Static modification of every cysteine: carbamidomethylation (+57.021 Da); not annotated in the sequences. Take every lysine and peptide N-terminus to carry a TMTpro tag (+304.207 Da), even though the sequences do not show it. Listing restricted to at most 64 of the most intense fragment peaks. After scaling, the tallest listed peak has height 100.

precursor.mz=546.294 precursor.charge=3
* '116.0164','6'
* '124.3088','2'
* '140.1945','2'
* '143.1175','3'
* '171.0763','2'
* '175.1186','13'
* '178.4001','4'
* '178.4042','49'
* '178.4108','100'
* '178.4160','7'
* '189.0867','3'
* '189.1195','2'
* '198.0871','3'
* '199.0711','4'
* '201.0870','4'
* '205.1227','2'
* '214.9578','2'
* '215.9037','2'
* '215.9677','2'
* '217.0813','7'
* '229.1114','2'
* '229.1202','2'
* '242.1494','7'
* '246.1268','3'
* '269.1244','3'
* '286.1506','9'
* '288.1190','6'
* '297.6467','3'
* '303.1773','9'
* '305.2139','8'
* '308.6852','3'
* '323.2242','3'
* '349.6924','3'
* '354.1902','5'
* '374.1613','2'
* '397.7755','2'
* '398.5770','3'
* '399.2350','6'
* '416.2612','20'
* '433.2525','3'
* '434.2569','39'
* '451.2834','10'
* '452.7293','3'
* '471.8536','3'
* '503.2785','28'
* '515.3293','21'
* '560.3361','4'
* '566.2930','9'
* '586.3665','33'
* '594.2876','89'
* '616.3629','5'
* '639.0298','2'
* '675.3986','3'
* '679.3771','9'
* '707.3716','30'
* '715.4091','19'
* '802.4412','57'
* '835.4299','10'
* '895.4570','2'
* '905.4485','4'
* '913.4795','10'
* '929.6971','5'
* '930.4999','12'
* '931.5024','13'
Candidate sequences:
1. ECLQSEAVLQR: 99%
Mods: only the fixed ones
Chemical formula: C62[13C]7H118N18[15N]2O23S
Calculated monoisotopic mass: 1635.8575 Da
Intensity explained: 60%
Bonds covered: 10 of 10
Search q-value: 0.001
Measured neutral mass: 1635.860 Da
Fragment annotation: 175.1186 = y1, 189.0867 = internal SE-CO, 199.0711 = internal SE-H2O, 201.0870 = internal EA, 217.0813 = internal SE, 242.1494 = internal LQ, 286.1506 = y2-NH3, 288.1190 = internal SEA, 303.1773 = y2, 305.2139 = intact tag, 349.6924 = y6-NH3^2+, 399.2350 = y3-NH3, 416.2612 = y3, 434.2569 = b1, 515.3293 = y4, 566.2930 = a2, 586.3665 = y5, 594.2876 = b2, 679.3771 = a3, 707.3716 = b3, 715.4091 = y6, 802.4412 = y7, 835.4299 = b4, 913.4795 = y8-NH3, 930.4999 = y8, 931.5024 = y8 iso1

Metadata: The sample was sourced from Homo sapiens. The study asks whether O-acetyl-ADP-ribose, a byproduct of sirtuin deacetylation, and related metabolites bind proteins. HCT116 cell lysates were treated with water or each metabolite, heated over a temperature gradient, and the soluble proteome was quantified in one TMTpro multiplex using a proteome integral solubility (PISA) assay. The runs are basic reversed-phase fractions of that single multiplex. Sample conditions: strain: HCT116; material: cell lysate; extract: soluble fraction after 48-58 °C heat gradient; multiplexed treatments: water control, O-acetyl-ADP-ribose, ADP-ribose, nicotinamide, NAD, AMP (1 mM each). Proteins were proteolysed with trypsin. Instrument: Orbitrap Fusion Lumos (fragmentation by HCD).